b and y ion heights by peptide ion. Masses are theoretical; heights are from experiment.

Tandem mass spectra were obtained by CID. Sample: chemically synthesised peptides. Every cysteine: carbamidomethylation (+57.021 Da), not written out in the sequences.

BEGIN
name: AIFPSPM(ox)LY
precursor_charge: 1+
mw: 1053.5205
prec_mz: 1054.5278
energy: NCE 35
(295.165,0.14) y2, (332.197,0.22) b3,
(429.250,2.45) b4, (442.201,0.16) y3,
(516.282,14.42) b5, (539.253,22.52) y4,
(613.334,3.55) b6, (626.285,2.17) y5,
(723.338,61.23) y6, (760.370,20.80) b7,
(870.407,29.54) y7, (873.454,100.00) b8,
(983.491,0.70) y8
END

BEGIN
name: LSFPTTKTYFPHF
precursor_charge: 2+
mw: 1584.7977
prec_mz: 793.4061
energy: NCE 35
(303.145,22.30) y2, (348.192,1.21) b3,
(388.221,0.05) b7 2+, (400.198,58.06) y3,
(406.192,0.57) y6 2+, (445.245,1.21) b4,
(470.240,1.57) y7 2+, (520.764,2.28) y8 2+,
(546.292,6.70) b5, (547.266,13.56) y4,
(571.287,5.04) y9 2+, (593.811,3.39) b10 2+,
(619.814,94.43) y10 2+, (642.337,3.89) b11 2+,
(647.340,4.77) b6, (693.348,100.00) y11 2+,
(710.867,58.11) b12 2+, (736.864,19.07) y12 2+,
(775.435,20.26) b7, (811.377,27.25) y6,
(876.483,7.08) b8, (939.472,18.54) y7,
(1039.546,18.10) b9, (1040.520,23.16) y8,
(1141.568,14.95) y9, (1186.614,93.36) b10,
(1238.620,57.08) y10, (1283.667,8.29) b11,
(1385.689,2.89) y11, (1420.726,0.33) b12,
(1472.721,0.70) y12
END

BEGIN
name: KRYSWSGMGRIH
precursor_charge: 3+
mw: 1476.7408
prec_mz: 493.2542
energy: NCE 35
(143.105,0.34) b2 2+, (156.077,24.68) y1,
(213.135,1.27) y3 2+, (241.645,3.44) y4 2+,
(268.153,4.43) b4 2+, (269.161,4.65) y2,
(285.203,3.45) b2, (307.166,12.07) y5 2+,
(335.676,22.22) y6 2+, (361.193,15.49) b5 2+,
(379.192,23.22) y7 2+, (404.709,24.22) b6 2+,
(425.262,9.25) y3, (433.219,11.04) b7 2+,
(472.232,16.77) y8 2+, (482.283,100.00) y4,
(515.748,6.46) y9 2+, (527.250,1.93) b9 2+,
(535.299,6.38) b4, (597.280,14.26) y10 2+,
(605.301,35.30) b10 2+, (613.324,26.42) y5,
(661.843,67.53) b11 2+, (670.345,82.86) y6,
(675.330,22.07) y11 2+, (721.378,17.00) b5,
(757.377,31.40) y7, (808.410,6.34) b6,
(865.432,5.09) b7, (943.457,0.23) y8,
(996.472,0.59) b8, (1030.489,0.16) y9,
(1053.493,0.19) b9, (1193.552,0.12) y10
END

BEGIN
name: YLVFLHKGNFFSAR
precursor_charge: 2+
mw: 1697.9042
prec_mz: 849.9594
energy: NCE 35
(246.156,0.32) y2, (277.155,8.65) b2,
(333.188,2.89) y3, (376.223,7.81) b3,
(451.268,0.26) b7 2+, (463.746,1.62) y8 2+,
(479.779,1.44) b8 2+, (480.257,4.96) y4,
(523.292,7.93) b4, (532.275,18.41) y9 2+,
(588.817,8.40) y10 2+, (610.335,2.00) b10 2+,
(627.325,5.55) y5, (636.376,5.67) b5,
(662.352,18.98) y11 2+, (683.869,0.76) b11 2+,
(711.886,30.03) y12 2+, (727.385,0.63) b12 2+,
(741.368,9.84) y6, (762.904,1.27) b13 2+,
(768.428,5.19) y13 2+, (773.434,34.30) b6,
(798.389,100.00) y7, (901.529,29.22) b7,
(926.484,65.72) y8, (958.551,3.76) b8,
(1063.543,93.75) y9, (1072.594,3.28) b9,
(1176.627,22.84) y10, (1219.662,3.81) b10,
(1323.696,12.07) y11, (1366.731,3.27) b11,
(1422.764,3.69) y12, (1453.763,0.99) b12,
(1524.800,2.76) b13, (1535.848,0.17) y13
END

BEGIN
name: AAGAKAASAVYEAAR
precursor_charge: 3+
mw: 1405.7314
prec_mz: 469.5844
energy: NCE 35
(136.074,2.59) immonium Y, (143.081,1.24) b2,
(159.100,0.21) y3 2+, (175.119,2.63) y1,
(200.103,0.47) b3, (200.121,0.47) b5 2+,
(223.622,0.73) y4 2+, (246.156,9.47) y2,
(271.140,1.66) b4, (271.158,1.66) b7 2+,
(305.153,67.04) y5 2+, (314.674,0.58) b8 2+,
(317.193,29.03) y3, (350.193,16.97) b9 2+,
(354.687,15.11) y6 2+, (399.235,1.93) b5,
(399.727,52.44) b10 2+, (433.722,2.06) y8 2+,
(446.236,48.27) y4, (481.259,22.30) b11 2+,
(504.759,0.11) y10 2+, (541.309,2.67) b7,
(545.780,20.80) b12 2+, (568.807,0.86) y11 2+,
(581.299,12.65) b13 2+, (604.325,0.73) y12 2+,
(609.299,100.00) y5, (616.817,5.85) b14 2+,
(628.341,3.71) b8, (632.836,37.38) y13 2+,
(668.354,1.49) y14 2+, (699.378,56.49) b9,
(708.367,7.03) y6, (779.405,0.46) y7,
(798.447,46.95) b10, (866.437,0.15) y8,
(961.510,1.29) b11, (1090.553,0.02) b12
END

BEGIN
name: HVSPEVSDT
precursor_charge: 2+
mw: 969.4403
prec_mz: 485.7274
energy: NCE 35
(211.113,2.19) b4 2+, (235.092,8.70) y2,
(237.135,2.62) b2, (322.124,19.70) y3,
(324.167,3.07) b3, (325.169,19.82) b6 2+,
(368.685,7.73) b7 2+, (421.193,8.94) y4,
(421.219,8.94) b4, (426.198,100.00) b8 2+,
(550.235,13.27) y5, (550.262,13.27) b5,
(647.288,3.94) y6, (649.330,65.87) b6,
(734.320,2.34) y7, (736.362,21.07) b7,
(833.389,2.71) y8, (851.389,33.76) b8
END